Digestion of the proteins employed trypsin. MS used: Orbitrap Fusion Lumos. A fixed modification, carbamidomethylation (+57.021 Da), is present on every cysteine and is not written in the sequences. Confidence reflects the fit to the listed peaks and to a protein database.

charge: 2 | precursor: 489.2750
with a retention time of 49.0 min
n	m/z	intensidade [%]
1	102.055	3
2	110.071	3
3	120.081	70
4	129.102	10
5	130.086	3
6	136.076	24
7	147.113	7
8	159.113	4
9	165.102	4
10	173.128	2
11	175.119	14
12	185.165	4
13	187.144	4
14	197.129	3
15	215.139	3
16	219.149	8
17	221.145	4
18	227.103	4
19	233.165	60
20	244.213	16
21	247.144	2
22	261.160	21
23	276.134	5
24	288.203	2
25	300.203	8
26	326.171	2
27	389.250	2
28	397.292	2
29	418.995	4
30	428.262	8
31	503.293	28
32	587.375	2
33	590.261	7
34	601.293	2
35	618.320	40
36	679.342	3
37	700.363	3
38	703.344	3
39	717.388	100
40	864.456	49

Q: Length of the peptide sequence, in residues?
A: Residues: 8.

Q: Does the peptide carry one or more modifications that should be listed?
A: None.

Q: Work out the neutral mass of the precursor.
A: It is 976.535 Da, since (m/z − 1.00728) × 2 gives that value.

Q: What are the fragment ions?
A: y1 +R = 175.12, y2 +I = 288.20, y3 +T = 389.25, y4 +N = 503.29, y5 +D = 618.32, y6 +V = 717.39, y7 +F = 864.46, b2 +IF = 261.16, y5-NH3 = 601.29, y6-NH3 = 700.36, a2 = 233.17, internal TI-CO = 187.14, internal TI-H2O = 197.13, internal TI = 215.14, internal FV-CO = 219.15, internal FV = 247.14, imm. F = 120.08

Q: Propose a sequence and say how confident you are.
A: IFVDNTIR (99%)

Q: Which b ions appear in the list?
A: b2.